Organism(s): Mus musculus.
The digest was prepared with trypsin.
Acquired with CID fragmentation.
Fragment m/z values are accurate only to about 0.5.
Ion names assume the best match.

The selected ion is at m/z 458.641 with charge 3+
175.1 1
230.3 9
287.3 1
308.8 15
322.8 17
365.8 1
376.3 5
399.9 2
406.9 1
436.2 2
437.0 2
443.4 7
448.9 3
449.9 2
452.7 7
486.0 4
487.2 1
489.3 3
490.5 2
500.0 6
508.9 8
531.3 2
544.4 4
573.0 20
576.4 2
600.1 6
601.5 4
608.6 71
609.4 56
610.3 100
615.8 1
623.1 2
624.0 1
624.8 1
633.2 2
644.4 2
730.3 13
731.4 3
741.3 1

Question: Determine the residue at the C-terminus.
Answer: That is lysine (K).

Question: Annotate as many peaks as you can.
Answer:
y1 +K(+229.16)	376.3
y2 +I	489.3
y5 +PGS	730.3
y6 2+ +K(+229.16)	544.4
b2 2+ +(+229.16)-GK(+229.16)	322.8
b4 2+ +PG	399.9
b5 2+ +S	443.4
b6 2+ +I	500.0
y4-NH3 2+	308.8
p-H2O 3+	452.7
y5 isotope	731.4

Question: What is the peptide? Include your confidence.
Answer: {"(+229.16)-GK(+229.16)PGSIK(+229.16)": 0.99}

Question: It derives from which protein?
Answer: Purkinje cell protein 4-like protein 1 (Pcp4l1, Q6W8Q3), residues 22 to 28.